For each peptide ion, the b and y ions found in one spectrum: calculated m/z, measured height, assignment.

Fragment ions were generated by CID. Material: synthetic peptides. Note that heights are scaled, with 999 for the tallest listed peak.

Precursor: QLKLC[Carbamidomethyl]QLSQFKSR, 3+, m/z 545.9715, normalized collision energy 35
1. 537.314 [200] "y4"
2. 577.293 [400] "y9^2+"
3. 633.835 [599] "y10^2+"
4. 665.373 [200] "y5"
5. 697.882 [999] "y11^2+"
6. 752.405 [400] "y6"

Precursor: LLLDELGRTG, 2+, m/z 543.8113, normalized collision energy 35
1. 177.087 [50] "y2"
2. 227.175 [330] "b2"
3. 333.188 [100] "y3"
4. 340.259 [100] "b3"
5. 390.210 [569] "y4"
6. 430.727 [200] "y8^2+"
7. 455.286 [210] "b4"
8. 487.269 [40] "y9^2+"
9. 503.294 [280] "y5"
10. 506.295 [250] "b9^2+"
11. 584.329 [140] "b5"
12. 632.336 [210] "y6"
13. 697.413 [240] "b6"
14. 747.363 [509] "y7"
15. 754.435 [60] "b7"
16. 860.447 [999] "y8"
17. 910.536 [280] "b8"
18. 973.531 [40] "y9"

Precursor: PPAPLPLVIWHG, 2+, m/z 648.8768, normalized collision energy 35
1. 195.113 [40] "b2"
2. 213.098 [210] "y2"
3. 266.150 [110] "b3"
4. 363.203 [30] "b4"
5. 399.178 [230] "y3"
6. 411.237 [70] "y7^2+"
7. 467.779 [20] "y8^2+"
8. 476.287 [200] "b5"
9. 512.262 [220] "y4"
10. 516.305 [200] "y9^2+"
11. 551.824 [60] "y10^2+"
12. 573.340 [100] "b6"
13. 600.350 [220] "y11^2+"
14. 611.330 [679] "y5"
15. 686.424 [100] "b7"
16. 724.414 [10] "y6"
17. 785.492 [370] "b8"
18. 821.467 [410] "y7"
19. 898.576 [839] "b9"
20. 934.551 [30] "y8"
21. 1031.604 [390] "y9"
22. 1084.655 [999] "b10"
23. 1102.641 [100] "y10"
24. 1199.693 [70] "y11"

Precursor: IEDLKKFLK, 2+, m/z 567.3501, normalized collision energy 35
1. 243.134 [169] "b2"
2. 260.197 [184] "y2"
3. 268.184 [77] "y4^2+"
4. 300.174 [768] "b5^2+"
5. 332.231 [46] "y5^2+"
6. 358.161 [507] "b3"
7. 364.221 [31] "b6^2+"
8. 388.773 [215] "y6^2+"
9. 407.265 [307] "y3"
10. 437.755 [630] "b7^2+"
11. 446.287 [999] "y7^2+"
12. 471.245 [169] "b4"
13. 494.297 [522] "b8^2+"
14. 510.808 [599] "y8^2+"
15. 535.360 [630] "y4"
16. 599.340 [77] "b5"
17. 663.455 [307] "y5"
18. 727.435 [184] "b6"
19. 776.539 [369] "y6"
20. 874.503 [200] "b7"
21. 891.566 [584] "y7"
22. 987.587 [692] "b8"
23. 1020.609 [77] "y8"

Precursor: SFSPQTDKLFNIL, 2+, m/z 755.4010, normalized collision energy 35
1. 235.108 [20] "b2"
2. 245.186 [30] "y2"
3. 322.140 [50] "b3"
4. 359.229 [40] "y3"
5. 506.297 [61] "y4"
6. 546.308 [10] "y9^2+"
7. 547.251 [50] "b5"
8. 576.290 [20] "b10^2+"
9. 594.835 [787] "y10^2+"
10. 619.381 [71] "y5"
11. 633.312 [363] "b11^2+"
12. 638.351 [464] "y11^2+"
13. 648.299 [61] "b6"
14. 689.854 [999] "b12^2+"
15. 711.885 [40] "y12^2+"
16. 747.476 [40] "y6"
17. 763.326 [30] "b7"
18. 862.503 [61] "y7"
19. 891.421 [50] "b8"
20. 963.551 [81] "y8"
21. 1004.505 [161] "b9"
22. 1091.609 [20] "y9"
23. 1151.573 [232] "b10"
24. 1188.662 [111] "y10"
25. 1265.616 [182] "b11"
26. 1275.694 [50] "y11"

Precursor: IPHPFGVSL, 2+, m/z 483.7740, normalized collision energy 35
1. 211.144 [10] "b2"
2. 219.134 [559] "y2"
3. 296.666 [10] "b5^2+"
4. 318.202 [10] "y3"
5. 348.203 [130] "b3"
6. 374.711 [60] "b7^2+"
7. 375.224 [30] "y4"
8. 418.227 [320] "b8^2+"
9. 427.232 [140] "y8^2+"
10. 522.292 [10] "y5"
11. 592.324 [80] "b5"
12. 619.345 [130] "y6"
13. 649.346 [40] "b6"
14. 748.414 [999] "b7"
15. 756.404 [20] "y7"
16. 835.446 [380] "b8"
17. 853.457 [90] "y8"

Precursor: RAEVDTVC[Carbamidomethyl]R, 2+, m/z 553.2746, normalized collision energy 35
1. 357.188 [77] "b3"
2. 475.224 [77] "y8^2+"
3. 535.266 [999] "y4"
4. 571.283 [615] "b5"
5. 749.361 [154] "y6"
6. 771.400 [154] "b7"
7. 931.430 [154] "b8"
8. 949.441 [154] "y8"

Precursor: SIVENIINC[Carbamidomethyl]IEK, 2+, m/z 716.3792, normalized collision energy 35
1. 276.155 [50] "y2"
2. 300.192 [60] "b3"
3. 389.239 [60] "y3"
4. 429.234 [60] "b4"
5. 543.277 [50] "b5"
6. 549.270 [190] "y4"
7. 566.787 [30] "y9^2+"
8. 616.321 [450] "y10^2+"
9. 656.361 [310] "b6"
10. 663.313 [659] "y5"
11. 672.863 [10] "y11^2+"
12. 769.445 [120] "b7"
13. 776.397 [999] "y6"
14. 883.488 [80] "b8"
15. 889.481 [170] "y7"
16. 1003.524 [320] "y8"
17. 1043.519 [40] "b9"
18. 1132.567 [270] "y9"
19. 1156.603 [80] "b10"
20. 1231.635 [140] "y10"
21. 1285.646 [140] "b11"

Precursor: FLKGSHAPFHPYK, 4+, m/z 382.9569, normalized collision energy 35
1. 147.113 [94] "y1"
2. 155.592 [10] "y2^2+"
3. 195.131 [21] "b3^2+"
4. 204.118 [624] "y3^2+"
5. 224.127 [10] "b6^3+"
6. 231.124 [31] "y5^3+"
7. 261.160 [302] "b2"
8. 263.475 [21] "y6^3+"
9. 267.158 [21] "b5^2+"
10. 272.648 [31] "y4^2+"
11. 280.157 [21] "b8^3+"
12. 287.154 [42] "y7^3+"
13. 310.176 [146] "y2"
14. 329.180 [42] "b9^3+"
15. 332.840 [156] "y8^3+"
16. 335.687 [489] "b6^2+"
17. 346.182 [42] "y5^2+"
18. 361.851 [187] "y9^3+"
19. 371.206 [884] "b7^2+"
20. 374.866 [541] "b10^3+"
21. 389.255 [31] "b3"
22. 394.708 [687] "y6^2+"
23. 407.229 [833] "y3"
24. 419.732 [83] "b8^2+"
25. 423.556 [572] "y11^3+"
26. 430.227 [416] "y7^2+"
27. 461.572 [239] "b12^3+"
28. 493.266 [999] "b9^2+"
29. 498.756 [42] "y8^2+"
30. 533.308 [31] "b5"
31. 542.272 [21] "y9^2+"
32. 544.288 [83] "y4"
33. 561.796 [552] "b10^2+"
34. 570.783 [156] "y10^2+"
35. 610.322 [21] "b11^2+"
36. 670.367 [42] "b6"
37. 691.356 [42] "y5"
38. 741.404 [31] "b7"
39. 788.409 [62] "y6"
40. 838.457 [21] "b8"
41. 985.525 [21] "b9"